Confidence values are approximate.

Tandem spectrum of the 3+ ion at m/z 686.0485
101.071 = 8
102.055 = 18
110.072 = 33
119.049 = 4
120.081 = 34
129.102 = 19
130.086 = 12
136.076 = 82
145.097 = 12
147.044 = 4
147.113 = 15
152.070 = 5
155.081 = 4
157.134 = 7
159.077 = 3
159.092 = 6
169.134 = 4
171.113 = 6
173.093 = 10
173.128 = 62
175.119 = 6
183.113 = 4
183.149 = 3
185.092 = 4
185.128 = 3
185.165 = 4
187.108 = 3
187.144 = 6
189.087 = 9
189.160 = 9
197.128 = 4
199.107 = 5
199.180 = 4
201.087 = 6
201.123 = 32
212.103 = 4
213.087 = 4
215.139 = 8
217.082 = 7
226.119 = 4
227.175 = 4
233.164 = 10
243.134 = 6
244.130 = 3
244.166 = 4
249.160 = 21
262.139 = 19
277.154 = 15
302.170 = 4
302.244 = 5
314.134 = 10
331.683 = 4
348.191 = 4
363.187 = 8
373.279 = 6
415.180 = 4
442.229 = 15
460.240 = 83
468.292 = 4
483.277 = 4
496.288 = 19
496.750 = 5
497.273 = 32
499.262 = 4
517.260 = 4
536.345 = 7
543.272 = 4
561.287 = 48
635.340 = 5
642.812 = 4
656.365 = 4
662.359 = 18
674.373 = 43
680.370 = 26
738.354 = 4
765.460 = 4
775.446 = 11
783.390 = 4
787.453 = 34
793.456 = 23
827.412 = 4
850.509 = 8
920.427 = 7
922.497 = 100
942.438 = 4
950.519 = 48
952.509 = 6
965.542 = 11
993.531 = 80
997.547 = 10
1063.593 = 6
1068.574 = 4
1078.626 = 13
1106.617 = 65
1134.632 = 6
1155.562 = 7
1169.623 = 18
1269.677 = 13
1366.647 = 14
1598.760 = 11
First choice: REPLPSLEAIYLITPTDK
Estimated confidence: confident, 99%
Mods: none; Calculated monoisotopic mass: 2055.1252 Da; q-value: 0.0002; Observed mass: 2055.124 Da; Order not shown by the fragments: R1-L4, P5-S6
Identified fragments: 102.06 imm E | 129.10 y1-H2O+ | 130.09 y1-NH3+ | 136.08 imm Y | 147.11 y1+ | 157.13 internal-AI-CO | 171.11 internal-TP-CO | 173.09 y3-H2O++ | 173.13 internal-SL-CO | 183.11 internal-SL-H2O | 185.09 internal-PS | 185.13 internal-AI | 187.14 internal-IT-CO | 189.09 internal-TD-CO | 197.13 internal-IT-H2O | 199.11 internal-TP | 199.18 internal-LI-CO | 201.09 internal-EA | 201.12 internal-SL | 215.14 internal-IT | 217.08 internal-TD | 227.18 internal-LI | 243.13 internal-LE | 244.13 y2-H2O+ | 249.16 internal-IY-CO | 262.14 y2+ | 277.15 internal-IY | 314.13 internal-PTD | 331.68 b6-H2O++ | 348.19 internal-AIY | 363.19 y3+ | 415.18 internal-TPTD | 442.23 y4-H2O+ | 460.24 y4+ | 468.29 a4+ | 496.29 b4+ | 497.27 b9++ | 543.27 y5-H2O+ | 561.29 y5+ | 635.34 b11++ | 656.37 y6-H2O+ | 662.36 b6-H2O+ | 674.37 y6+ | 680.37 b6+ | 765.46 a7+ | 775.45 b7-H2O+ | 787.45 y7+ | 793.46 b7+ | 922.50 b8+ | 950.52 y8+ | 965.54 a9+ | 993.53 b9+ | 1063.59 y9+ | 1078.63 a10+ | 1106.62 b10+ | 1134.63 y10+ | 1269.68 b11+

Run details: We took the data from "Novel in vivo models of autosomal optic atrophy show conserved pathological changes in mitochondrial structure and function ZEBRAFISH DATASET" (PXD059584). The sample was obtained from Danio rerio. Sample conditions: material: larval heads. The protease used was trypsin. Instrument = Q Exactive. Multiply charged fragments may be listed at their singly charged m/z, since the data were charge-deconvoluted.